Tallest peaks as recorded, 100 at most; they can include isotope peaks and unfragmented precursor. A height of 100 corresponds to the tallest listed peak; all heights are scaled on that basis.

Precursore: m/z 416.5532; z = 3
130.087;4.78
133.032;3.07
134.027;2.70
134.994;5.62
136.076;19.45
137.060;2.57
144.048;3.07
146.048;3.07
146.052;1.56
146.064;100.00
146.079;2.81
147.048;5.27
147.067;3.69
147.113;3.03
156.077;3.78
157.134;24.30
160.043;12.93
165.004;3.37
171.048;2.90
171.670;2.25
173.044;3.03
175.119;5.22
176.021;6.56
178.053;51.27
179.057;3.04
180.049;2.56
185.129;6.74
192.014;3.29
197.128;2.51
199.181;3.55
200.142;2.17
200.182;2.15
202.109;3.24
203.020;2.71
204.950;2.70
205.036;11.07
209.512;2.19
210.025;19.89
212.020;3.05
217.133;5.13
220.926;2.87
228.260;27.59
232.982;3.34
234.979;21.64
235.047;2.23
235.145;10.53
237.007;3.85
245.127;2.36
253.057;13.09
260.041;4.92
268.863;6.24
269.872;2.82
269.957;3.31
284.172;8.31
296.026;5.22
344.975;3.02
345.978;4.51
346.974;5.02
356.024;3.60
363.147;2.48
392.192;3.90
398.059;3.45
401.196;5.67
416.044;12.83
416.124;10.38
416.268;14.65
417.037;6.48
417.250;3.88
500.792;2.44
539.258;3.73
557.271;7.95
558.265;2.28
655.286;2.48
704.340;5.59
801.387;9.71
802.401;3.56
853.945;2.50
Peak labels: 147.113 y1 | 284.172 y2 | 557.271 y5 | 704.340 y6 | 801.387 y7 | 401.196 y7 2+ | 185.129 b2 | 130.087 y1-NH3 | 539.258 y5-H2O | 392.192 y7-H2O 2+ | 157.134 a2 | 136.076 immonium Y
Peptide: AIVYPFTGDHK
Est. probability: 0.85
Other contenders: other 0.15
Elemental formula: C59H86N14O16 | Calculated mass: 1246.6346 Da | Share of listed intensity explained: 17% | Cleavages seen: 6 of 10 | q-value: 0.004

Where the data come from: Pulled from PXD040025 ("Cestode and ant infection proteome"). The sample is from Temnothorax nylanderi. Enzymatic digestion was performed using trypsin. MS instrument: Q Exactive HF | fragmentation: HCD.